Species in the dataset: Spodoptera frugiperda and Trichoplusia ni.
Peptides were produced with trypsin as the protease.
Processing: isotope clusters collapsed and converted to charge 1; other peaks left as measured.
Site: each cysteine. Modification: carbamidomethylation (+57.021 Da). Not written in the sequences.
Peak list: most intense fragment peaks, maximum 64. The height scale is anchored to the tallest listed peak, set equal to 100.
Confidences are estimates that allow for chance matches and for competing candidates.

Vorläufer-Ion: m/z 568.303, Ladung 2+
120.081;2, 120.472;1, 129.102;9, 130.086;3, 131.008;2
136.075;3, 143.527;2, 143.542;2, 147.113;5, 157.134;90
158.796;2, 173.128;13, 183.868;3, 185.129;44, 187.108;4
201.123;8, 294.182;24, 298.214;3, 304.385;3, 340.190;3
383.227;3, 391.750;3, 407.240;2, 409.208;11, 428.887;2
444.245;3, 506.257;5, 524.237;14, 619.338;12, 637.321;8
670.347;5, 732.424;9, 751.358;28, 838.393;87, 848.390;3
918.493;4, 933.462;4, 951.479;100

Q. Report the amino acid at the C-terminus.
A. Lysine (K)

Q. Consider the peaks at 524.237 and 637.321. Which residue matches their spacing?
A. The spacing of 113.084 matches leucine or isoleucine (L/I), whose residue mass is 113.084.

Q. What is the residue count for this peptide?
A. It contains 10 residues.

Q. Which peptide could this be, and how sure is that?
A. AILSNIN(+0.98)DFK [almost certain]

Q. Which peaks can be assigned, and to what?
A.
951.479,y8
157.134,a2
838.393,y7
185.129,b2
751.358,y6
294.182,y2
524.237,y4
173.128,int(LS-CO)
409.208,y3
129.102,y1-H2O
201.123,int(LS)
637.321,y5
147.113,y1
933.462,y8-H2O
298.214,b3
130.086,y1-NH3
120.081,F immonium

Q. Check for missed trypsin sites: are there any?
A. No missed cleavages.

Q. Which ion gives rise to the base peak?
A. The peak at m/z 951.479 comes from y8, that is, the last 8 residues (LSNINDFK), charge 1+.